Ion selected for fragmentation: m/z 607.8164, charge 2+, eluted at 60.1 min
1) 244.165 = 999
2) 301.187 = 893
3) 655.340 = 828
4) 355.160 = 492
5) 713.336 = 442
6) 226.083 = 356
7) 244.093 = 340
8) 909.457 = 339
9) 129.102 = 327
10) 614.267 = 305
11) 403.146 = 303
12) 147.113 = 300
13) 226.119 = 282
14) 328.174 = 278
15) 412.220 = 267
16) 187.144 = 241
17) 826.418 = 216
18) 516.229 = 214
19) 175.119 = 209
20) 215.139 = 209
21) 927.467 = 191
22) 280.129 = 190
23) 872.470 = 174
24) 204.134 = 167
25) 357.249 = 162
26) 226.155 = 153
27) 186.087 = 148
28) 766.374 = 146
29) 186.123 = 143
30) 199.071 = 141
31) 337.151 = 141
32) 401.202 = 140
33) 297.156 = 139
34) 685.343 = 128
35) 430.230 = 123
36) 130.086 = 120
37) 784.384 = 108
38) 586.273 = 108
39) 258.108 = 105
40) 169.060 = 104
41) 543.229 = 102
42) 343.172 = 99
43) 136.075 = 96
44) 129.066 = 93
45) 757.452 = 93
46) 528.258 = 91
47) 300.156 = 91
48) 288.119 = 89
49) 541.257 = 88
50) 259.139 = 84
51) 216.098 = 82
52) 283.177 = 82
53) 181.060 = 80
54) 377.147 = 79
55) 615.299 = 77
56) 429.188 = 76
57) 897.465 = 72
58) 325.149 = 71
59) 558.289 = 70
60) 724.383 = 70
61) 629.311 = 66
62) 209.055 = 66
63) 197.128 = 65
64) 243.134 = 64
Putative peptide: ENVDTDAIIPK, confident
Elemental formula: C52H87N13O20
Mass error: -0.6 ppm
Source protein: 3-isopropylmalate dehydratase small subunit (leuD, Q1LKH6)
Protein's organism: Cupriavidus metallidurans
Order not fixed by the main ion series: E1-N2, T5-I8
Identified fragments: 244.165 -> y2, 226.083 -> b2-18, 244.093 -> b2, 129.102 -> y1-18, 403.146 -> int(DTDA), 147.113 -> y1, 872.470 -> y8, 357.249 -> y3, 226.155 -> y2-18, 401.202 -> int(TDAI), 130.086 -> y1-17, 757.452 -> y7, 300.156 -> int(DAI), 288.119 -> int(TDA), 216.098 -> a2, 325.149 -> b3-18
Apparently also in the isolation window: GQYGHAVITLEPQEPGK, 3+, precursor 608.65. Ions: 186.087 -> b2, 204.134 -> y2, 301.187 -> y3, 430.230 -> y4, 543.229 -> b5, 558.289 -> y5, 614.267 -> b6, 655.340 -> y6, 713.336 -> b7, 784.384 -> y7, 826.418 -> b8, 897.465 -> y8, 927.467 -> b9

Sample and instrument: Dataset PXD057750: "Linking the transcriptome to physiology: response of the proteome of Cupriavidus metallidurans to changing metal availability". Organism: Cupriavidus metallidurans CH34. Sample details: medium: Tris-buffered mineral salt medium with sodium gluconate. Proteins were cut into peptides with trypsin. Instrument: Orbitrap Exploris 480, HCD.